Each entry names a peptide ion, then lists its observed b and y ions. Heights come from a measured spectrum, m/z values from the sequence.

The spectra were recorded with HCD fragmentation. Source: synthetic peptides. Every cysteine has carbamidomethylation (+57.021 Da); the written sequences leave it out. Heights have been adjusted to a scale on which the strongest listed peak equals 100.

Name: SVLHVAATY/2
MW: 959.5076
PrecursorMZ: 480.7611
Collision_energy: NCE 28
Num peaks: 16
182.08 100 y1
187.11 11 b2
283.13 36 y2
300.19 1 b3
304.18 1 b6^2
339.70 2 b7^2
354.17 1 y3
390.22 4 b8^2
437.25 20 y8^2
437.25 20 b4
536.32 28 b5
607.36 33 b6
661.33 1 y6
678.39 58 b7
774.41 9 y7
779.44 39 b8

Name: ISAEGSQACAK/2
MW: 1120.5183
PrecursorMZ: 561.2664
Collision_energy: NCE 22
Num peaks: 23
147.11 8 y1
201.12 58 b2
218.15 7 y2
272.16 12 b3
361.17 1 y7^2
378.18 12 y3
401.20 38 b4
425.69 7 y8^2
449.22 17 y4
458.22 6 b5
461.21 74 y9^2
504.72 34 y10^2
545.26 2 b6
577.28 14 y5
664.31 22 y6
673.32 6 b7
721.33 100 y7
744.35 5 b8
850.37 50 y8
904.38 5 b9
921.41 88 y9
975.42 6 b10
1008.44 61 y10

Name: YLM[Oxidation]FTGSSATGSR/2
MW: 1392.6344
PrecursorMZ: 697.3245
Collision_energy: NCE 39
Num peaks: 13
175.12 28 y1
262.15 3 y2
277.15 47 b2
319.17 15 y3
420.22 18 y4
424.19 28 b3
491.26 17 y5
578.29 23 y6
665.32 25 y7
722.34 100 y8
823.39 95 y9
970.46 91 y10
1117.49 4 y11

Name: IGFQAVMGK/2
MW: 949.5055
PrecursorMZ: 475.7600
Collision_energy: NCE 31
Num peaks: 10
147.11 27 y1
171.11 28 b2
204.13 29 y2
335.17 43 y3
390.71 5 y7^2
434.24 20 y4
505.28 39 y5
633.34 21 y6
780.41 25 y7
837.43 100 y8

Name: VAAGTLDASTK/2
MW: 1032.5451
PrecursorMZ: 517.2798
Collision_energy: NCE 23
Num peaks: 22
147.11 1 y1
171.11 75 b2
242.15 17 b3
248.16 1 y2
299.17 5 b4
335.19 2 y3
368.20 2 y7^2
396.71 1 y8^2
400.22 4 b5
406.23 3 y4
432.23 15 y9^2
467.75 10 y10^2
513.30 2 b6
521.26 9 y5
628.33 1 b7
634.34 14 y6
699.37 1 b8
735.39 11 y7
786.40 1 b9
792.41 37 y8
863.45 100 y9
934.48 22 y10

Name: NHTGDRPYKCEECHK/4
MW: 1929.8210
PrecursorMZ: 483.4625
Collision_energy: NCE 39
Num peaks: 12
147.11 48 y1
252.11 100 b2
284.17 48 y2
357.18 11 b9^3
431.66 12 y6^2
444.20 34 y3
471.21 11 b8^2
560.58 10 y13^3
573.24 36 y4
702.29 25 y5
744.32 18 b12^2
862.32 33 y6

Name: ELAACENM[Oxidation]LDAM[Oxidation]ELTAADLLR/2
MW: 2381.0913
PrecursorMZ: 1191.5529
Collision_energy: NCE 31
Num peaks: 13
175.12 35 y1
243.13 19 b2
288.20 26 y2
401.29 31 y3
516.31 37 y4
587.35 76 y5
658.39 96 y6
759.44 100 y7
872.52 20 y8
1148.60 72 y10
1219.64 28 y11
1334.66 36 y12
1447.75 64 y13

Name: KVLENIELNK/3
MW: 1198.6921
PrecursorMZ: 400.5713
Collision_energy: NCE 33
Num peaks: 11
147.11 100 y1
228.17 12 b2
235.65 3 b4^2
261.16 100 y2
341.25 36 b3
374.24 75 y3
470.30 30 b4
503.28 77 y4
584.34 31 b5
697.42 8 b6
730.41 4 y6

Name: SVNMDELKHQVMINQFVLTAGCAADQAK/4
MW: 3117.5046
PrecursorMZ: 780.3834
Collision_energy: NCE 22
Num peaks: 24
147.11 11 y1
382.17 6 y7^2
446.20 5 y9^2
461.24 9 y4
496.73 27 y10^2
532.27 8 y5
553.27 11 y11^2
589.96 10 b15^3
603.31 10 y6
638.98 35 b16^3
672.00 58 b17^3
709.70 15 b18^3
743.38 35 b19^3
763.34 27 y7
786.06 8 b21^3
820.36 100 y8
884.43 64 b15^2
891.40 35 y9
957.96 65 b16^2
991.47 19 b27^3
992.45 46 y10
1007.50 73 b17^2
1064.04 35 b18^2
1105.53 43 y11

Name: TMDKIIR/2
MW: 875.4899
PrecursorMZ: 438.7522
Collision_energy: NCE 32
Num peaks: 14
175.12 16 y1
233.10 9 b2
265.19 5 y4^2
288.20 12 y2
322.71 11 y5^2
348.12 4 b3
388.23 21 y6^2
401.29 27 y3
476.22 1 b4
529.38 41 y4
589.30 2 b5
644.41 100 y5
702.39 1 b6
775.45 11 y6

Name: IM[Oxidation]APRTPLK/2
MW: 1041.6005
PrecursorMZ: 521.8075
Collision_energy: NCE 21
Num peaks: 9
147.11 45 y1
261.13 37 b2
332.16 26 b3
357.25 6 y3
448.75 29 b8^2
465.27 41 y8^2
711.45 44 y6
782.49 100 y7
896.50 73 b8

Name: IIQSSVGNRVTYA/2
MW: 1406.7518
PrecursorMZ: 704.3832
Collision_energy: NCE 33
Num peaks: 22
227.18 41 b2
253.12 32 y2
354.17 4 y3
355.23 29 b3
440.24 1 y8^2
442.27 5 b4
453.23 1 y4
478.27 3 b9^2
527.80 1 b10^2
578.33 1 b11^2
591.30 2 y11^2
609.34 6 y5
628.37 2 b6
723.38 11 y6
780.40 78 y7
879.47 40 y8
955.53 9 b9
966.50 48 y9
1053.53 100 y10
1155.65 12 b11
1181.59 75 y11
1294.68 6 y12